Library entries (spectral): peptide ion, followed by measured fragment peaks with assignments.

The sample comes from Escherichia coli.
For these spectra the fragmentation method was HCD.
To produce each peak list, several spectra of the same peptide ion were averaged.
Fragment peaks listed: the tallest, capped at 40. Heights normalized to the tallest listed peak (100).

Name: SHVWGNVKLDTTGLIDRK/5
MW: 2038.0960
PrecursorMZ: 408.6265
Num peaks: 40
143.12 34
147.11 21 y1
152.11 14 y2(2+)
159.09 30 W immonium
175.12 33
197.13 17
198.11 25
199.18 23
208.07 13
209.10 15
215.14 15
225.10 95 b2
241.63 60
266.17 21 y4(2+)
288.20 16
290.15 13
303.22 31 y2
322.71 12 y5(2+)
324.17 55 b3
335.19 19
351.22 42 y6(2+)
365.19 20
400.23 19 y3-18
401.74 19 y7(2+)
403.23 23
418.24 57 y3
438.21 13
482.26 36
493.28 20
503.30 14
531.33 100 y4
566.32 14 y10(2+)
567.27 17 b5
600.35 40
627.29 38
630.37 14 y11(2+)
644.41 15 y5
648.33 13
701.43 38 y6
705.35 30
Conf.: secure